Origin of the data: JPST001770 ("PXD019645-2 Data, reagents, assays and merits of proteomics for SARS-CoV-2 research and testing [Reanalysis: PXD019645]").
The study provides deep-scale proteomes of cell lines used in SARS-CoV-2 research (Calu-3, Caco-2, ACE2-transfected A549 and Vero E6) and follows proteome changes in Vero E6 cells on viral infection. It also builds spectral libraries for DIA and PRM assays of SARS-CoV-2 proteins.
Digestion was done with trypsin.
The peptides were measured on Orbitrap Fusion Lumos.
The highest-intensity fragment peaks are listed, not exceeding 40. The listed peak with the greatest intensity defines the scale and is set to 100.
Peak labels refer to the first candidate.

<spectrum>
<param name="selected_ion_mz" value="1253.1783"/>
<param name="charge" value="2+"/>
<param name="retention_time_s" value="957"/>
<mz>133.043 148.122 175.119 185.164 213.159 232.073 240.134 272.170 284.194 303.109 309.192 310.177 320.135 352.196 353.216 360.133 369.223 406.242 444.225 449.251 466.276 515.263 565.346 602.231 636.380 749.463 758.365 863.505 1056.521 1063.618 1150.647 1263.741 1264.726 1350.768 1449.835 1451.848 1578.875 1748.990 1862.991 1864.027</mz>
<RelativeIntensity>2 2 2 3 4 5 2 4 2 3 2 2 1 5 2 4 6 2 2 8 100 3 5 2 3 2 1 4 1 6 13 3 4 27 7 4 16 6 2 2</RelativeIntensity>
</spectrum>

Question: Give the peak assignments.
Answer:
466.276  y4
1350.768  y13
1578.875  y15
1150.647  y11
449.251  y4-17
1449.835  y14
369.223  y3
1748.990  y17
1063.618  y10
352.196  y3-17
565.346  y5
232.073  AC(cam) internal
213.159  b2
863.505  y8
360.133  C(cam)AQ internal
272.170  y2
1263.741  y12
636.380  y6
303.109  AC(cam)A internal
185.164  a2
515.263  b5
175.119  y1
444.225  b4
749.463  y7
284.194  b3
133.043  C(cam) immonium
1056.521  b10

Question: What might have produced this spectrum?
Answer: LVAC(cam)AQNGLEVSLSSLNLAVPPPR (near certain)

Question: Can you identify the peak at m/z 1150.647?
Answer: The ion y11 accounts for m/z 1150.647: the last 11 residues (SSLNLAVPPPR), charge 1+.

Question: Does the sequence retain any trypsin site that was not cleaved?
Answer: Missed sites: 0.

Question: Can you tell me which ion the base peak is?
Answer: m/z 466.276 represents y4, namely the last 4 residues (PPPR), charge 1+.

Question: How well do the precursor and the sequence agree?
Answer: Calculation gives m/z 1253.1783, hence an error of 0.0 ppm.